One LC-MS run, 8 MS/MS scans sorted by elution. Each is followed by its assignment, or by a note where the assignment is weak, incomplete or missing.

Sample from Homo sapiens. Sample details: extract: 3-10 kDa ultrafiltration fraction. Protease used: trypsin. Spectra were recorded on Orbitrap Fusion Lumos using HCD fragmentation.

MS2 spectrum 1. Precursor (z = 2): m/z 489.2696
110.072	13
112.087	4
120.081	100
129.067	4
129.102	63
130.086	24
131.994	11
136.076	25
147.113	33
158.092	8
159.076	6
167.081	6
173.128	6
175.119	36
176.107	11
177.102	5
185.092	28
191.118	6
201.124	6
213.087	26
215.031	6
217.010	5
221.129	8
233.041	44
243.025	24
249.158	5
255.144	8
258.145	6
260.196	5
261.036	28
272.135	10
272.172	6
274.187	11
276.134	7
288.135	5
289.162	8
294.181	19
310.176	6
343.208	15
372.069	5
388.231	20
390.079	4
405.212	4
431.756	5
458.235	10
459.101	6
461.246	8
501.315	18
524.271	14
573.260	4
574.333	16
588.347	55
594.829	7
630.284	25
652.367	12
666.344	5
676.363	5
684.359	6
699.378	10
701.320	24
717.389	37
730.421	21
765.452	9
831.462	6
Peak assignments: y1 (147.113) | y2 (294.181) | y4 (524.271) | y5 (652.367) | y6 (765.452) | b2 (213.087) | b6 (684.359) | y1-H2O (129.102) | y1-NH3 (130.086) | y3-H2O (405.212) | b6-H2O (666.344) | a2 (185.092) | imm F (120.081)
Rank 1: [Delta:H(2)C(2)]-DALKTEFK
Certainty: 55%
Next best: other (45%)

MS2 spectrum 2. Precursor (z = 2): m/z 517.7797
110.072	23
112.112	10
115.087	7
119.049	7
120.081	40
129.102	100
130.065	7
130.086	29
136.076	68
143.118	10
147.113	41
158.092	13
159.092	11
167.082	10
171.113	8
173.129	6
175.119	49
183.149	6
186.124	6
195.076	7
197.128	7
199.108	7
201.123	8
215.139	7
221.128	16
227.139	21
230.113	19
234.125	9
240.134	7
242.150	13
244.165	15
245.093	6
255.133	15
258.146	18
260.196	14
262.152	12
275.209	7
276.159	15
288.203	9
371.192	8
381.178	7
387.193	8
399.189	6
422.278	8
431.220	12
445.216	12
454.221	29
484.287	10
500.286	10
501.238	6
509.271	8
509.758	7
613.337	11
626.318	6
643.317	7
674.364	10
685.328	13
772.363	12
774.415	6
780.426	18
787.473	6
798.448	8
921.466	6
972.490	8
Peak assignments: y1 (147.113) | y2 (275.209) | y3 (422.278) | y7 (780.426) | b2 (255.133) | b4 (399.189) | y1-H2O (129.102) | y1-NH3 (130.086) | b4-H2O (381.178) | a1 (112.112) | a2 (227.139) | a4 (371.192) | p-NH3(2+) (509.271) | imm F (120.081)
Rank 1: [Delta:H(2)C(2)]-LDGSVDFKK
Certainty: 85%
Next best: other (15%)
Calculated mass: 1033.5444 Da
Species: Homo sapiens

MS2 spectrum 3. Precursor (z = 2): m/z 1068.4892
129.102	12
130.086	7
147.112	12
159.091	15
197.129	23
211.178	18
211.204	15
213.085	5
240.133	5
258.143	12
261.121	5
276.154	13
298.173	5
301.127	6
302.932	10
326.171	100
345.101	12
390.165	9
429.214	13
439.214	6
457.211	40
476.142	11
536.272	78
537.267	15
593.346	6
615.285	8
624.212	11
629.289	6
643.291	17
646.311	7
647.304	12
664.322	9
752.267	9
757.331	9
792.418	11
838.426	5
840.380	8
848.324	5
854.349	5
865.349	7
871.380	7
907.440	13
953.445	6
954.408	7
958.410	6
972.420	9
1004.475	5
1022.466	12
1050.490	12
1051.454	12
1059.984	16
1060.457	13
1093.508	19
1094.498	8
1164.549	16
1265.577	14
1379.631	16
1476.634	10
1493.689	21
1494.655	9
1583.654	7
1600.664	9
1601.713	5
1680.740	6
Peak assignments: y1 (147.112) | y2 (276.154) | y3 (439.214) | y4 (536.272) | y5 (664.322) | y6 (792.418) | y7 (907.440) | y8 (1022.466) | y9 (1093.508) | y10 (1164.549) | y11 (1265.577) | y12 (1379.631) | y13 (1493.689) | y14(2+) (840.380) | b2 (197.129) | b3 (326.171) | b4 (457.211) | b5 (643.291) | b6 (757.331) | b7 (871.380) | b8 (972.420) | y1-H2O (129.102) | y1-NH3 (130.086) | y2-H2O (258.143) | y5-H2O (646.311) | y5-NH3 (647.304) | y8-H2O (1004.475) | y13-NH3 (1476.634) | b7-NH3 (854.349) | b8-H2O (954.408) | b14-NH3 (1583.654) | b15-NH3 (1680.740) | a3 (298.173) | a4 (429.214) | p-NH3(2+) (1059.984) | int(PY) (261.121) | int(WN) (301.127) | int(PYE) (390.165) | imm W (159.091)
Rank 1: [Delta:H(2)C(2)]-LGEMWNNTAADDKQPYEK
Certainty: 90%
Calculated mass: 2134.9630 Da
Species: Homo sapiens

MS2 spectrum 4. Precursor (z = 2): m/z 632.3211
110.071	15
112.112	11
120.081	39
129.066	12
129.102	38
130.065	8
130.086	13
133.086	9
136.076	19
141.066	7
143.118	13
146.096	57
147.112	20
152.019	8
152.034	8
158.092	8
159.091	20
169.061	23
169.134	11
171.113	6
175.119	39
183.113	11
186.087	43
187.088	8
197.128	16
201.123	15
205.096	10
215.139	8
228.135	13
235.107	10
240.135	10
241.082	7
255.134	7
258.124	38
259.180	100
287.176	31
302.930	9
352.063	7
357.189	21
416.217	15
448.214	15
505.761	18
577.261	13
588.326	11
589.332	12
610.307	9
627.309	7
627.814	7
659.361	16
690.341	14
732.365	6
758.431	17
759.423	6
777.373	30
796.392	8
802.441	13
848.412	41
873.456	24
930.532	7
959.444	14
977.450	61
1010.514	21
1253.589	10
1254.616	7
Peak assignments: y1 (175.119) | y4 (448.214) | y5 (577.261) | y6 (690.341) | y7 (777.373) | y8 (848.412) | y9 (977.450) | b2 (287.176) | b3 (416.217) | y1-NH3 (158.092) | y9-H2O (959.444) | a1 (112.112) | a2 (259.180) | imm F (120.081)
Rank 1: [Delta:H(2)C(2)]-LFEASIETGDR
Certainty: 75%
Next best: other (25%)

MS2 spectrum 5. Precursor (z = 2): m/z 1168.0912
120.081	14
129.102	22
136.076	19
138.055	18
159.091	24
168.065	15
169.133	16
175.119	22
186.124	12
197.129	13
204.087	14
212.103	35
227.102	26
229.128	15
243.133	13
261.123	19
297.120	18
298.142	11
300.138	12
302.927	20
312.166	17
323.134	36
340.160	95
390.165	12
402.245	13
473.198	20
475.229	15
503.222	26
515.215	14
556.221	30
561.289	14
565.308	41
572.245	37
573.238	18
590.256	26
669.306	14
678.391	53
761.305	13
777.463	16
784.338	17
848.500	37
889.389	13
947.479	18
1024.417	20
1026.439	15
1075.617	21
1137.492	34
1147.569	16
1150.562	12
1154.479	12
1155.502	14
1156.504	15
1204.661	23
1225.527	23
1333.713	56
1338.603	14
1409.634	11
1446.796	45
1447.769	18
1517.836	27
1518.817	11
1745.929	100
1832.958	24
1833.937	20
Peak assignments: y1 (175.119) | y4 (402.245) | y5 (565.308) | y6 (678.391) | y7 (777.463) | y8 (848.500) | y10 (1075.617) | y11 (1204.661) | y12 (1333.713) | y13 (1446.796) | y14 (1517.836) | y16 (1745.929) | y17 (1832.958) | b2 (212.103) | b3 (340.160) | b4 (503.222) | b5 (590.256) | b8 (889.389) | b3-NH3 (323.134) | b5-H2O (572.245) | b5-NH3 (573.238) | b6-H2O (669.306) | a3 (312.166) | a4 (475.229) | int(IE) (243.133) | int(PMA) (300.138) | imm Y (136.076)
Rank 1: [Delta:H(2)C(2)]-QGQYSPMAIEEQVAVIYAGVR
Certainty: 90%
Calculated mass: 2334.1678 Da
Species: Homo sapiens

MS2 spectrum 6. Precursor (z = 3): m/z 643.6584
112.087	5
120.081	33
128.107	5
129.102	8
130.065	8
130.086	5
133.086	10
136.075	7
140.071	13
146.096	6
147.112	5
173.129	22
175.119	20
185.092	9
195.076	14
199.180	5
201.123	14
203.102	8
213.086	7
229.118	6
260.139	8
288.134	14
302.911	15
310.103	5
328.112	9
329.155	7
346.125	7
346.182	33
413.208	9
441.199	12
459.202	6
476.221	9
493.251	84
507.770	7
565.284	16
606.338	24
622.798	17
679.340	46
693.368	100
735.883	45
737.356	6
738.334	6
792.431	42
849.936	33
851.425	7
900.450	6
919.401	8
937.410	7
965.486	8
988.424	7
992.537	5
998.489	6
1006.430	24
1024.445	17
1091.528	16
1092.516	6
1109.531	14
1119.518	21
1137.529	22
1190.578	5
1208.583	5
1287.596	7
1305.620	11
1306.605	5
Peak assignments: y1 (175.119) | y3 (346.182) | y4 (493.251) | y5 (606.338) | y6 (693.368) | y7 (792.431) | y10(2+) (565.284) | y11(2+) (622.798) | y12(2+) (679.340) | y13(2+) (735.883) | y15(2+) (849.936) | b3 (346.125) | b8 (937.410) | b9 (1024.445) | b10 (1137.529) | y3-NH3 (329.155) | y4-NH3 (476.221) | b2-H2O (213.086) | b3-H2O (328.112) | b4-H2O (441.199) | b8-H2O (919.401) | b9-H2O (1006.430) | b10-H2O (1119.518) | b12-H2O (1305.620) | a2 (203.102) | a10 (1109.531) | int(SL-CO) (173.129) | int(SL) (201.123) | int(DL) (229.118) | imm R-NH3 (112.087) | imm F (120.081)
Rank 1: ETDLLLDDSLVSIFGNR plus a sodium ion in place of a proton (+21.982 Da), site not determined
Certainty: 90%
Species: Homo sapiens

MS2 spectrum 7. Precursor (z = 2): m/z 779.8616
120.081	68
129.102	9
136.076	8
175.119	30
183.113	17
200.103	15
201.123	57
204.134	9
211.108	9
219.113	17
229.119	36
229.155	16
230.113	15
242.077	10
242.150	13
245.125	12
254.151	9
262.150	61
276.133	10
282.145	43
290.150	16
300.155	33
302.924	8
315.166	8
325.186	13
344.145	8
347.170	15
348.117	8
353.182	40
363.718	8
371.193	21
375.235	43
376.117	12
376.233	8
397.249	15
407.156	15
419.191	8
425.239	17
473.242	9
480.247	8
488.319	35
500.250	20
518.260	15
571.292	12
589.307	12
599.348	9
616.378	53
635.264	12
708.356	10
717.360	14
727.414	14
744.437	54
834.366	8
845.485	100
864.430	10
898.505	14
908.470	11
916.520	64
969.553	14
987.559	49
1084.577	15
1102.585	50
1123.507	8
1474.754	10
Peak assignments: y2 (204.134) | y4 (480.247) | y6 (708.356) | y8 (908.470) | b3 (376.117) | y1-H2O (129.102) | y3-H2O (315.166) | imm F (120.081)
Rank 1: [Formyl]-TDMFQTVDLFEGK
Certainty: 30%
Next best: T[Formyl]DMFQTVDLFEGK (5%); other (65%)
Same sequence; the site is what is uncertain.

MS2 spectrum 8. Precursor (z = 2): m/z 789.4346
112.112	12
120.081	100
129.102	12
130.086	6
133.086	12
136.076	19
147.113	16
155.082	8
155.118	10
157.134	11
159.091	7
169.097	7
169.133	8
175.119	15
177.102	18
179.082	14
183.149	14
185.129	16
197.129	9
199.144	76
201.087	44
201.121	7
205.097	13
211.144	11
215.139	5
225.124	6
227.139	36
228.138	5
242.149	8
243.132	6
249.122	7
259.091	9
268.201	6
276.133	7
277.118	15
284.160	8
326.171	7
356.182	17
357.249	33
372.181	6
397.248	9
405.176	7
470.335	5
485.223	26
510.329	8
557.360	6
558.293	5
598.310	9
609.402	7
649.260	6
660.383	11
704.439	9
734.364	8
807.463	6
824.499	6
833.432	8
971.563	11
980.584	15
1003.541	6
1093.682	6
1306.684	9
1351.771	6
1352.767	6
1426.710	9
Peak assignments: b2 (268.201) | b3 (397.248) | b4 (510.329) | b5 (609.402) | b7 (824.499) | b8 (971.563) | y2-H2O (201.087) | y4-H2O (405.176) | b7-NH3 (807.463) | a1 (112.112) | imm F (120.081)
Rank 1: [Delta:H(2)C(2)]-LKEIVTNFLAGFEA
Certainty: 40%
Next best: other (60%)